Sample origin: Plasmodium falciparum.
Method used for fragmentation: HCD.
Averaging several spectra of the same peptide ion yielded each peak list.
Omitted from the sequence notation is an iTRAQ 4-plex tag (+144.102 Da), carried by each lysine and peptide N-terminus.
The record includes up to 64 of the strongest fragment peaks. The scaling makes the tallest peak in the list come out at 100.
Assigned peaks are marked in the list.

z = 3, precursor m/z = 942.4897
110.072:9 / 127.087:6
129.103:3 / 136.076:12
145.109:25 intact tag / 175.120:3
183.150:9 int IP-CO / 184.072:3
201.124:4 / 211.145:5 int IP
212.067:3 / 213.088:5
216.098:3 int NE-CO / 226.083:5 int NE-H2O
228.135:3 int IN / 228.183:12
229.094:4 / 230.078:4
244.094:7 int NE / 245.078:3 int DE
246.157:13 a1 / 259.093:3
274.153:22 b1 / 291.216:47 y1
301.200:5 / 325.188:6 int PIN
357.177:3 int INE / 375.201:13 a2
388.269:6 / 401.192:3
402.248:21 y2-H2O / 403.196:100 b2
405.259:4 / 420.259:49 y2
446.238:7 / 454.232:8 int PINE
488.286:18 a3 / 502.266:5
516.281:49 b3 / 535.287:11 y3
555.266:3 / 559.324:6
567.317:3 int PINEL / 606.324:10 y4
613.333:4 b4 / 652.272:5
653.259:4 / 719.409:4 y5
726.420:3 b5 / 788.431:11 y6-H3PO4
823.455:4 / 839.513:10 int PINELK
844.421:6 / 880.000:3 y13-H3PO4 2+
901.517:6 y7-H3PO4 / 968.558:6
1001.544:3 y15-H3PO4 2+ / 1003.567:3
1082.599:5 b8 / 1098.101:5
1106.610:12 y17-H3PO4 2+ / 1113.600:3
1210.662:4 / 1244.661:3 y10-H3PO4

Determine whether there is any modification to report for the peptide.
Yes (phosphorylation on S15).

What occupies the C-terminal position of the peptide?
Lysine, symbol K.

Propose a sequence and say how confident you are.
  EEIPINELKENQTIS[+79.9663]LADEK (98%)

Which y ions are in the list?
y1, y2, y3, y4 and y5.

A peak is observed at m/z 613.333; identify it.
At m/z 613.333: b4, corresponding to the first 4 residues (EEIP), charge 1+.

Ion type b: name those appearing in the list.
b1, b2, b3, b4, b5 and b8.